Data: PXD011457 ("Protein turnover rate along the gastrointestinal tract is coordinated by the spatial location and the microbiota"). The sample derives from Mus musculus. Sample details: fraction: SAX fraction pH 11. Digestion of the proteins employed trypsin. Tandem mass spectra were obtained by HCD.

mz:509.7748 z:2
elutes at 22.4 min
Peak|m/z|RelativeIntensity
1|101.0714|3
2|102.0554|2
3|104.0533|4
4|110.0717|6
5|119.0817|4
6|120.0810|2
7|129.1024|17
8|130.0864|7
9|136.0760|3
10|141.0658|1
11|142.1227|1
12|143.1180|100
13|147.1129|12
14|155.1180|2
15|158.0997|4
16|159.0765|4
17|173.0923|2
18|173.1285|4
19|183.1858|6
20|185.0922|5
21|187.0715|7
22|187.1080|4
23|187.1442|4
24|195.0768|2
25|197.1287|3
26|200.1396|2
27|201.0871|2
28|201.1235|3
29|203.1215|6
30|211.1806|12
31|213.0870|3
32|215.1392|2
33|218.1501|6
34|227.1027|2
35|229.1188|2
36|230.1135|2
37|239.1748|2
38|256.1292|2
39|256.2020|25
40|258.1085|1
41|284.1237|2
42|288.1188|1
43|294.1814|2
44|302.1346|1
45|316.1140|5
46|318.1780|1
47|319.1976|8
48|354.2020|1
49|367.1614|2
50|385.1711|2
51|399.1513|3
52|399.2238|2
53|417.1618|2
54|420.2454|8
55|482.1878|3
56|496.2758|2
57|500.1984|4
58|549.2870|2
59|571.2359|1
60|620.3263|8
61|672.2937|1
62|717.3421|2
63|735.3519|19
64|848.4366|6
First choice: (cam)-LIDAETTAK, probable, 90%
Modified residues: carbamidomethylation on the N-terminus; Chemical formula: C43H75N11O17; Theoretical neutral mass: 1017.5342 Da; Backbone bonds with an ion: 8 of 8; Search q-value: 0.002; Taxon: Mus musculus
Peak labels: y1 at 147.1129, y2 at 218.1501, y3 at 319.1976, y4 at 420.2454, y5 at 549.2870, y6 at 620.3263, y7 at 735.3519, y8 at 848.4366, b3 at 399.2238, y1-H2O at 129.1024, y1-NH3 at 130.0864, y2-H2O at 200.1396, y2-NH3 at 201.1235, y7-H2O at 717.3421, a1 at 143.1180, a2 at 256.2020, internal DA-CO at 159.0765, internal TA at 173.0923, internal DA at 187.0715, internal AE at 201.0871, internal ID at 229.1188, internal AET-H2O at 284.1237, internal AET at 302.1346, internal DAE at 316.1140, internal DAET at 417.1618, imm. E at 102.0554